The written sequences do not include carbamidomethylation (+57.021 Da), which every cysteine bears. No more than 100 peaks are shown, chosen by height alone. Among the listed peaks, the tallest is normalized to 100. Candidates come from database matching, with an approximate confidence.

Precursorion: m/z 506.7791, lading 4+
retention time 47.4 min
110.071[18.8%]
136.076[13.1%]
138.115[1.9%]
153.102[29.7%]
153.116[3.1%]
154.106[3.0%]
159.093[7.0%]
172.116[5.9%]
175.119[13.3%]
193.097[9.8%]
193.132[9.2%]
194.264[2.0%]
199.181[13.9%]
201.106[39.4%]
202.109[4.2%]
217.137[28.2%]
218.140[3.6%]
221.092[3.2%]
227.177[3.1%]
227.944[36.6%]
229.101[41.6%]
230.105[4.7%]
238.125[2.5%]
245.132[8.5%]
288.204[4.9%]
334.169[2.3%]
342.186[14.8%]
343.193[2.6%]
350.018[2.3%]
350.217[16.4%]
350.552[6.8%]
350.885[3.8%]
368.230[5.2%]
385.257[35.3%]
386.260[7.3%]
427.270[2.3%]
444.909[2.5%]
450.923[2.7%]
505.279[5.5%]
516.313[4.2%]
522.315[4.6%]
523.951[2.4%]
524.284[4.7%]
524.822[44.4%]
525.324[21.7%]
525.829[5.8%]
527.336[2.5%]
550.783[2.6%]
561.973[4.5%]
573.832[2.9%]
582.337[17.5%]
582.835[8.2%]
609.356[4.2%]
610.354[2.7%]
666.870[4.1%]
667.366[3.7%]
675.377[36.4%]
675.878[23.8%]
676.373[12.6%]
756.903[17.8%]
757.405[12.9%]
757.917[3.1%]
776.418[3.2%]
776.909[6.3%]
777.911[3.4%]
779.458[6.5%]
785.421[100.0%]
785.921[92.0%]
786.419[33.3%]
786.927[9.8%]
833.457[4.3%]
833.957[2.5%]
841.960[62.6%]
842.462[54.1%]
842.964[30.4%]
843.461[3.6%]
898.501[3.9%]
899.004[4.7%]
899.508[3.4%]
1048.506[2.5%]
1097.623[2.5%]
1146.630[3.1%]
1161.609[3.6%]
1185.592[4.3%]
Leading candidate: PMILGYWDLRGISHPIR
Reliability: 0.99
Lower-ranked matches: none close
Molecular formula: C94H146N26O22S | Calculated monoisotopic mass: 2023.0826 Da | Error: +2.3 ppm | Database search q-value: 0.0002 | Source protein: Glutathione S-transferase (LOC101705794, A0AAX6PK27) | Organism: Heterocephalus glaber
Matched peaks: 785.42 y13^2; 785.92 y13^2+i; 841.96 y14^2; 842.46 y14^2+i; 524.82 y9^2; 229.10 b2; 201.11 a2; 675.38 y11^2; 385.26 y3; 786.42 y13^2+2i; 842.96 y14^2+2i; 217.14 internal MI-CO; 675.88 y11^2+i; 525.32 y9^2+i; 110.07 imm. H; 756.90 y12^2; 582.34 y10^2; 350.22 y9^3; 342.19 b3; 199.18 internal IL-CO; 175.12 y1; 136.08 imm. Y; 757.41 y12^2+i; 676.37 y11^2+2i; 786.93 y13^2+3i; 193.10 internal GY-CO; 193.13 y3^2; 245.13 internal MI; 582.84 y10^2+i; 386.26 y3+i; 159.09 imm. W; 350.55 y9^3+i; 779.46 y7; 776.91 y13-NH3^2; 525.83 y9^2+2i; 368.23 y3-NH3; 288.20 y2; 899.00 y15^2+i; 230.11 b2+i; 522.32 y4; 833.46 y14-NH3^2; 516.31 y9-NH3^2; 202.11 a2+i; 609.36 y5; 666.87 y11-NH3^2; 898.50 y15^2; 350.89 y9^3+2i; 843.46 y14^2+3i; 218.14 internal MI-CO+i; 899.51 y15^2+2i; 776.42 y13-H2O^2; 221.09 internal GY; 1146.63 y10-NH3; 227.18 internal IL; 573.83 y10-NH3^2; 610.35 y5+i; 833.96 y14-NH3^2+i; 523.95 y13^3

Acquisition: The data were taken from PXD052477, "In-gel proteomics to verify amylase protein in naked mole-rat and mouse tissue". Species listed for the study: Mus musculus and Heterocephalus glaber. The sample: extract: in-gel tryptic digest. Proteins were digested with trypsin. Tandem mass spectra were obtained on Orbitrap Exploris 480 by means of HCD fragmentation.